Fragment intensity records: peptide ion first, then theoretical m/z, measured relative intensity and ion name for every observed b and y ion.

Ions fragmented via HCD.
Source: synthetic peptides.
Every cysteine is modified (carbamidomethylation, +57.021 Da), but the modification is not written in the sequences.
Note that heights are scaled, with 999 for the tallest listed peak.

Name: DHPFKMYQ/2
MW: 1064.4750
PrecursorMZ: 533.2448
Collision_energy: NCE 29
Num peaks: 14
147.076 599 y1
253.093 999 b2
310.140 50 y2
350.146 20 b3
407.202 70 y6²⁺
441.180 10 y3
460.210 20 b7²⁺
475.731 90 y7²⁺
569.275 40 y4
625.309 20 b5
716.344 40 y5
756.350 20 b6
813.396 639 y6
919.413 40 b7

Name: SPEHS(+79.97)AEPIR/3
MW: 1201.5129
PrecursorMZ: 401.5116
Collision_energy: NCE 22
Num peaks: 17
175.119 120 y1
185.092 60 b2
193.132 220 y3²⁺
288.203 40 y2
309.600 20 b5²⁺
345.118 30 b6²⁺
385.256 999 y3
409.639 290 b7²⁺
445.200 50 y7²⁺
451.194 30 b4
514.298 70 y4
558.248 310 y9²⁺
585.336 30 y5
689.229 40 b6
752.334 10 y6
818.272 60 b7
889.393 10 y7

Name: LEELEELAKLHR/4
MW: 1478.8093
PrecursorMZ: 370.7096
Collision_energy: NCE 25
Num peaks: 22
175.119 250 y1
213.135 10 y3²⁺
243.134 849 b2
246.498 70 y6³⁺
277.182 240 y4²⁺
312.178 310 y2
312.701 739 y5²⁺
369.243 839 y6²⁺
370.221 80 y9³⁺
372.177 889 b3
425.262 999 y3
433.764 719 y7²⁺
485.261 240 b4
498.285 460 y8²⁺
553.357 280 y4
554.827 250 y9²⁺
614.303 60 b5
619.349 30 y10²⁺
624.394 280 y5
737.478 40 y6
743.346 20 b6
866.521 10 y7

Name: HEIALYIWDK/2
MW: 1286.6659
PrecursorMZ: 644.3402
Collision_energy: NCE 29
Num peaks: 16
147.113 330 y1
262.140 440 y2
267.109 999 b2
380.193 300 b3
448.219 529 y3
451.230 180 b4
561.303 150 y4
564.314 220 b5
724.366 210 y5
727.377 460 b6
837.451 130 y6
840.461 430 b7
908.488 360 y7
1021.572 799 y8
1141.568 160 b9
1150.614 370 y9

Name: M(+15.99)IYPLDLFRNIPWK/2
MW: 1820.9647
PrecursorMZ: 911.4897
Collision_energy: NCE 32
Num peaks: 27
147.113 90 y1
261.127 739 b2
333.192 140 y2
424.190 649 b3
430.245 749 y3
537.316 20 y8²⁺
543.329 30 y4
594.830 10 y9²⁺
640.329 40 b10²⁺
651.372 20 y10²⁺
657.372 20 y5
696.871 10 b11²⁺
699.898 400 y11²⁺
745.397 10 b12²⁺
749.354 20 b6
781.430 290 y12²⁺
813.473 50 y6
837.972 20 y13²⁺
960.541 70 y7
1073.625 210 y8
1165.607 10 b9
1188.652 150 y9
1279.650 60 b10
1301.736 190 y10
1392.734 170 b11
1398.789 999 y11
1561.853 200 y12

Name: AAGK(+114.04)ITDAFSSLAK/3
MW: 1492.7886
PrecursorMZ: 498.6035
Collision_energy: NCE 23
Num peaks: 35
143.081 310 b2
147.113 40 y1
200.103 20 b3
218.150 50 y2
221.624 20 b4²⁺
253.153 30 y5²⁺
278.166 30 b5²⁺
326.687 190 y6²⁺
328.690 120 b6²⁺
331.234 30 y3
362.205 80 y7²⁺
386.203 150 b7²⁺
418.266 140 y4
419.719 40 y8²⁺
421.722 160 b8²⁺
442.241 110 b4
470.243 110 y9²⁺
495.256 40 b9²⁺
505.298 769 y5
526.785 40 y10²⁺
538.772 20 b10²⁺
555.325 190 b5
638.830 20 b12²⁺
647.854 100 y11²⁺
652.366 709 y6
656.373 90 b6
676.364 999 y12²⁺
711.883 240 y13²⁺
723.404 290 y7
771.400 160 b7
838.430 320 y8
842.437 220 b8
939.478 170 y9
989.505 10 b9
1052.562 80 y10

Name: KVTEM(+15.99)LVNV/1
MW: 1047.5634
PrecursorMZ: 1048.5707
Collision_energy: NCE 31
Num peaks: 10
228.171 52 b2
232.129 62 y2
329.218 94 b3
331.198 52 y3
458.261 270 b4
591.317 62 y5
605.296 250 b5
718.380 645 b6
817.449 999 b7
931.492 375 b8

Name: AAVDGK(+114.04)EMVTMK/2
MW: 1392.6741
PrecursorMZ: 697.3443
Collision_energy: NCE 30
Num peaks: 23
143.081 400 b2
147.113 280 y1
242.150 200 b3
278.153 210 y2
357.177 150 b4
379.201 529 y3
478.269 170 y4
490.749 70 y7²⁺
519.260 250 y8²⁺
576.773 320 y9²⁺
609.310 230 y5
626.307 569 y10²⁺
656.336 50 b6
661.826 180 y11²⁺
738.352 480 y6
785.379 50 b7
980.490 170 y7
1015.488 110 b9
1037.512 689 y8
1116.535 80 b10
1152.539 999 y9
1247.576 40 b11
1251.607 190 y10

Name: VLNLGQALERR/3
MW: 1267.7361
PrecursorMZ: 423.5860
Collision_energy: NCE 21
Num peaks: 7
213.160 80 b2
327.203 30 b3
331.220 10 y2
415.236 100 y7²⁺
471.778 90 y8²⁺
528.799 999 y9²⁺
585.341 260 y10²⁺

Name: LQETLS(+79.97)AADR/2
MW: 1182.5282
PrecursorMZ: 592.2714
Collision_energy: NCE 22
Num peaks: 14
175.119 70 y1
242.150 999 b2
290.146 40 y2
361.183 70 y3
371.193 240 b3
432.220 80 y4
472.240 100 b4
535.729 200 y9²⁺
585.324 40 b5
599.219 260 y5
712.303 90 y6
813.350 310 y7
942.393 789 y8
1009.424 30 b9